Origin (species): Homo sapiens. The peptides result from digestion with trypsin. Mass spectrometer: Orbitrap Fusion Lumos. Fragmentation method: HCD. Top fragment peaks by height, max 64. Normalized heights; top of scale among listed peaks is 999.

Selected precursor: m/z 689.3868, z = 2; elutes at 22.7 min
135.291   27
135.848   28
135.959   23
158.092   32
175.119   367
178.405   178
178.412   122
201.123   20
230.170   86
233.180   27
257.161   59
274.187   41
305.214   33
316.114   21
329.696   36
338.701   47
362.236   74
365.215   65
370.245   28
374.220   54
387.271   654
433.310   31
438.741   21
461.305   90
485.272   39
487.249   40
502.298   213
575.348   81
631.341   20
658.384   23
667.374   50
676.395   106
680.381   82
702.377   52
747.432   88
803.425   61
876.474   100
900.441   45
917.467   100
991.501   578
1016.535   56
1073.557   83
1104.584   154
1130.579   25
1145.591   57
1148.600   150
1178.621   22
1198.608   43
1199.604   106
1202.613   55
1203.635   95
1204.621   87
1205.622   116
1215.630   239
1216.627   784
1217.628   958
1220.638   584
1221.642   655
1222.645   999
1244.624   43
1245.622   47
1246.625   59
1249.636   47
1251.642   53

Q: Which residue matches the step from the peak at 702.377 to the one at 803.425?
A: The step is 101.048; threonine (T) has residue mass 101.048 and matches it.

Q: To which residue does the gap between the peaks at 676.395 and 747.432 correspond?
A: Here the gap is 71.037, a match for alanine (A) with its residue mass of 71.037.

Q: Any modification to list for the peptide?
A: Yes (a TMTpro tag on the N-terminus).

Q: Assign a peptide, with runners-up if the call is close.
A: [TMTpro]-GVNTAEDLVR
How sure: almost certain
Not ruled out: none in contention

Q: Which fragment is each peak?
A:
387.271 → y(3)
991.501 → b(7)
175.119 → y(1)
502.298 → y(4)
1104.584 → b(8)
676.395 → b(4)
876.474 → b(6)
917.467 → y(8)
461.305 → b(2)
747.432 → b(5)
680.381 → precursor-H2O^2
575.348 → b(3)
362.236 → b(1)
803.425 → y(7)
257.161 → y(2)-NH3
1016.535 → y(9)
702.377 → y(6)
900.441 → y(8)-NH3
274.187 → y(2)
485.272 → y(4)-NH3
305.214 → tag ion
158.092 → y(1)-NH3
433.310 → a(2)
370.245 → y(3)-NH3
658.384 → b(4)-H2O
316.114 → internal AED
631.341 → y(5)

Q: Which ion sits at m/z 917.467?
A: The peak at m/z 917.467 is y(8): the last 8 residues (NTAEDLVR), charge 1+.

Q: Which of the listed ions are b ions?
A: b1, b2, b3, b4, b5, b6, b7 and b8.

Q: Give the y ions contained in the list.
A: y1, y2, y3, y4, y5, y6, y7, y8 and y9.

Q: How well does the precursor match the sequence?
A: The computed m/z is 689.3865; the error is therefore +0.4 ppm.